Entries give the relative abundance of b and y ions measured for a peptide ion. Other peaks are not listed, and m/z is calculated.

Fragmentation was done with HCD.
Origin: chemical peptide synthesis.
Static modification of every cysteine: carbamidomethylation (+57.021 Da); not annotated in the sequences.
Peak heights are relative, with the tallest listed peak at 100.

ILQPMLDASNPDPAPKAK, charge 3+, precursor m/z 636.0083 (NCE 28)
147.113 3 y1
218.150 3 y2
227.175 22 b2
306.197 10 y6++
355.234 20 b3
412.237 14 y8++
443.298 16 y4
469.259 2 y9++
512.775 1 y10++
514.335 2 y5
548.293 4 y11++
583.327 2 b5
605.807 8 y12++
611.388 65 y6
662.349 7 y13++
696.411 2 b6
726.414 2 y7
727.869 4 y14++
776.395 100 y15++
811.438 4 b7
823.467 24 y8
840.425 10 y16++
880.456 1 b17++
882.475 2 b8
896.967 3 y17++
937.510 5 y9
1024.542 6 y10
1083.550 2 b10
1095.579 4 y11
1210.606 5 y12
1323.690 4 y13

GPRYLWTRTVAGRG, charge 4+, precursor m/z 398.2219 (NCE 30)
155.081 3 b2
289.162 2 y3
294.169 2 b5++
311.183 10 b3
344.191 2 b8+++
358.712 2 y7++
360.199 2 y4
409.236 15 y8++
474.246 10 b4
479.269 15 y12+++
502.275 100 y9++
511.620 10 y13+++
515.783 15 b8++
558.817 11 y10++
560.315 3 y6
566.307 2 b9++
587.330 5 b5
640.349 2 y11++

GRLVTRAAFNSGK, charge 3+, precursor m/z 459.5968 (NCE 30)
147.113 38 y1
204.134 21 y2
214.130 6 b2
291.166 10 y3
342.219 12 b6++
405.209 4 y4
413.256 10 b8++
426.282 4 b4
486.791 24 b9++
525.788 9 y10++
543.812 45 b10++
552.278 7 y5
582.330 12 y11++
587.328 29 b11++
615.839 100 b12++
623.315 6 y6
694.352 6 y7

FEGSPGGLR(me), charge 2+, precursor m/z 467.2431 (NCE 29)
189.135 4 y1
257.161 11 y5++
277.118 31 b2
300.677 1 y6++
334.140 9 b3
359.240 1 y3
416.262 6 y4
421.172 3 b4
513.314 60 y5
600.346 9 y6
657.368 100 y7
786.410 18 y8

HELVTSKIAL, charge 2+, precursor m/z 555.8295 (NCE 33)
132.102 19 y1
203.139 30 y2
267.109 100 b2
316.223 3 y3
380.193 35 b3
398.222 6 b7++
444.318 6 y4
454.764 38 b8++
479.261 47 b4
490.282 32 b9++
531.350 5 y5
580.309 26 b5
667.341 37 b6
731.466 7 y7
795.436 43 b7
844.550 10 y8
908.520 6 b8
973.593 6 y9
979.557 2 b9

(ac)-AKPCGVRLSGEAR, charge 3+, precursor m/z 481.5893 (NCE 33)
175.119 4 y1
246.156 14 y2
432.220 1 y4
472.767 4 y9++
519.252 1 y5
552.783 10 y10++
601.309 100 y11++
632.336 2 y6
665.356 4 y12++

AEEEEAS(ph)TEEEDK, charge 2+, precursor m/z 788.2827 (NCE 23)
147.113 17 y1
201.087 67 b2
262.140 41 y2
330.130 56 b3
391.182 32 y3
459.172 48 b4
520.225 41 y4
588.215 79 b5
649.268 27 y5
659.252 47 b6
688.243 86 y11++
917.314 85 y7
988.351 100 y8
1117.393 43 y9
1375.479 34 y11

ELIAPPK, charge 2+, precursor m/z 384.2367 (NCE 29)
147.113 5 y1
243.134 7 b2
244.166 25 y2
263.173 1 y5++
341.218 100 y3
412.255 32 y4
525.340 9 y5

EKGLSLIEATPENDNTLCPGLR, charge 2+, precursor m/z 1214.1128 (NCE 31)
175.119 8 y1
258.145 14 b2
315.166 7 b3
345.224 2 y3
428.250 8 b4
442.277 33 y4
515.282 6 b5
602.308 18 y5
628.366 14 b6
715.392 6 y6
741.451 15 b7
816.440 5 y7
870.493 9 b8
930.483 30 y8
941.530 12 b9
1042.578 16 b10
1045.510 5 y9
1149.592 2 y21++
1159.552 11 y10
1288.595 3 y11
1385.648 100 y12
1486.695 31 y13
1497.743 1 b14
1557.733 27 y14
1686.775 32 y15
1799.859 17 y16
1912.943 6 y17
1985.948 1 b18

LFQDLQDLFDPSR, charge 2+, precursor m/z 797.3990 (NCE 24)
175.119 5 y1
261.160 27 b2
262.151 2 y2
359.204 100 y3
389.218 19 b3
474.231 59 y4
504.245 30 b4
617.329 22 b5
621.299 44 y5
667.323 45 y11++
734.383 23 y6
740.857 15 y12++
745.388 13 b6
849.410 52 y7
860.415 11 b7
973.499 10 b8
977.469 56 y8
1090.553 22 y9
1120.567 7 b9
1205.580 43 y10
1235.594 10 b10
1333.638 21 y11
1480.707 1 y12

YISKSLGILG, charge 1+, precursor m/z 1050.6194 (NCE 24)
277.155 2 b2
364.187 4 b3
492.282 12 b4
559.345 3 y6
579.314 12 b5
687.440 6 y7
692.398 24 b6
749.419 14 b7
774.472 13 y8
862.503 100 b8
975.587 80 b9

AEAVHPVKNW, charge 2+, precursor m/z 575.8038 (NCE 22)
201.087 21 b2
205.097 29 y1
272.124 45 b3
319.140 38 y2
371.193 22 b4
390.711 20 y6++
440.245 13 y7++
447.235 21 y3
473.759 35 b9++
475.764 48 y8++
508.251 91 b5
540.285 8 y9++
643.356 100 y5
704.373 21 b7
780.415 67 y6
832.468 37 b8
879.484 8 y7
946.510 14 b9
950.521 13 y8